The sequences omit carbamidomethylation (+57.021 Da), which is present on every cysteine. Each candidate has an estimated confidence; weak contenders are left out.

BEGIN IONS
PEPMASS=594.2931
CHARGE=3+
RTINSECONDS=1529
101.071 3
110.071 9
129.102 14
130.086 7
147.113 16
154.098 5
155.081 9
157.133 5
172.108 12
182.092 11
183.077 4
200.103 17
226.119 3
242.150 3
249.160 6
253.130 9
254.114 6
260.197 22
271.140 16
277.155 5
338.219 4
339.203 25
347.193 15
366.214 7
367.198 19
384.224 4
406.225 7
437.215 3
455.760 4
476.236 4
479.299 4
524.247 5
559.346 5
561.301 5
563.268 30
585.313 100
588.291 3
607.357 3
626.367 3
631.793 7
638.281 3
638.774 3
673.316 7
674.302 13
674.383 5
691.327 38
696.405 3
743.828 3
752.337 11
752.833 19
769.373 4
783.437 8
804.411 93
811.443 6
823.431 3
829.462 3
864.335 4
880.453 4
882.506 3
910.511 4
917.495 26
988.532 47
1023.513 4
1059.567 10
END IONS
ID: QMHNSEATVSHALDIK
Assignment confidence: very likely, 90%
PTMs: none
Precursor error: +0.0 ppm
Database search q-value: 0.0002
Order not shown by the fragments: Q1-T8, A12-D14
Identified fragments: 101.071 a1, 110.071 Imm-H, 129.102 y1-H2O, 130.086 y1-NH3, 147.113 y1, 260.197 y2, 559.346 y5, 588.291 prec-H2O+++, 638.281 b12-H2O++, 638.774 b12-NH3++, 696.405 y6, 752.337 b14-H2O++, 752.833 b14-NH3++, 783.437 y7, 882.506 y8

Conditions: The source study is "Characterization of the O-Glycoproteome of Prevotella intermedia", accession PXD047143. Sample source (organism): Prevotella intermedia ATCC 25611 = DSM 20706. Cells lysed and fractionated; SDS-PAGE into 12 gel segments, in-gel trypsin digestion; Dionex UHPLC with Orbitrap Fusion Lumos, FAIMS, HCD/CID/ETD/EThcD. Experimental condition: strain: ATCC 25611. Enzyme used for proteolysis: trypsin. The instrument used was Orbitrap Fusion Lumos.